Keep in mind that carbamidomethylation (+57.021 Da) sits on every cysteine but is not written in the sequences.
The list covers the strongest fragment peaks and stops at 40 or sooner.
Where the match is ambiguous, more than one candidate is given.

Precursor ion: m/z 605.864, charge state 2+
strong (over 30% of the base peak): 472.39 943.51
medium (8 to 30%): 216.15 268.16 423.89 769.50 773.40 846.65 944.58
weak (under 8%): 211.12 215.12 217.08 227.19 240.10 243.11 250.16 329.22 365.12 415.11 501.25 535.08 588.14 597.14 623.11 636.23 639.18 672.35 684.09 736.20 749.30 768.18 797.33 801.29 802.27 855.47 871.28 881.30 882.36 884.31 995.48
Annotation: 240.10 = a(3), 243.11 = y(2)-NH3, 250.16 = b(3)-H2O, 268.16 = b(3), 365.12 = b(4), 423.89 = y(7)++, 472.39 = y(8)++, 636.23 = y(5), 749.30 = y(6), 846.65 = y(7), 943.51 = y(8), 944.58 = y(8) iso1
Rank 1: GPLPPLTFQLK
Probability: 99%
Modifications: none; Molecular formula: C59H95N13O14; Calculated monoisotopic mass: 1209.7121 Da; Matched intensity: 63%; Bonds covered: 4 of 10; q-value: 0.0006; From protein: ATP-dependent helicase/deoxyribonuclease subunit B (addB, P23477); Stretches of unproven order: G1-L3, T7-K11

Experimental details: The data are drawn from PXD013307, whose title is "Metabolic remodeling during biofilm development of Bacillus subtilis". The analysed material came from Bacillus subtilis subsp. subtilis NCIB 3610 = ATCC 6051 = DSM 10. Sample conditions: strain: NCIB 3610; material: pellicle biofilm cells; time: 28 h. The enzyme used for digestion was trypsin. The spectra were recorded with HCD fragmentation. Expect fragment mass errors of up to 0.5 m/z.